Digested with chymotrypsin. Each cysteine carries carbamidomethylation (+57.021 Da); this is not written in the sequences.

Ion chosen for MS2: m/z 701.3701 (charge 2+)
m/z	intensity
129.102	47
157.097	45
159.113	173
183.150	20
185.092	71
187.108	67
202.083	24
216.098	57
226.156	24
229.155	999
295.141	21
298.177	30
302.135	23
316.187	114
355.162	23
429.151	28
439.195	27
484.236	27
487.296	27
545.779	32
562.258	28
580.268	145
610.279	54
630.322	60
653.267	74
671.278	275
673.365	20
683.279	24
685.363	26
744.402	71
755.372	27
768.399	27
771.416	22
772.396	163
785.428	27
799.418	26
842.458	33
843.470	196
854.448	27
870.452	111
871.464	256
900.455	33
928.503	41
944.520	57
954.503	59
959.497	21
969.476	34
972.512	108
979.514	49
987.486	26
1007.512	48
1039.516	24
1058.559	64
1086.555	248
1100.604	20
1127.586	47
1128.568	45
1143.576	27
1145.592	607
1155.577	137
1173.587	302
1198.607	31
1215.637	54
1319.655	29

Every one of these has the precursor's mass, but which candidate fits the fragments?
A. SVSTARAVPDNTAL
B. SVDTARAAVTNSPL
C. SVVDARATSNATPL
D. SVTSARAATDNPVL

Option B, SVDTARAAVTNSPL. b and y ion matches: 3 for A, 12 for B, 4 for C and 4 for D.

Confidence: secure, 99%
Identified fragments: 157.097 [int SP-CO]; 159.113 [a2]; 185.092 [int SP]; 187.108 [b2]; 202.083 [int NS]; 216.098 [int TN]; 229.155 [y2]; 298.177 [y3-H2O]; 302.135 [b3]; 316.187 [y3]; 630.322 [b6]; 744.402 [a8]; 755.372 [b8-NH3]; 772.396 [b8]; 843.470 [a9]; 871.464 [b9]; 944.520 [a10]; 954.503 [b10-H2O]; 972.512 [b10]; 1058.559 [a11]; 1086.555 [b11]; 1100.604 [y11]; 1145.592 [a12]; 1155.577 [b12-H2O]; 1173.587 [b12]; 1198.607 [y12-NH3]; 1215.637 [y12]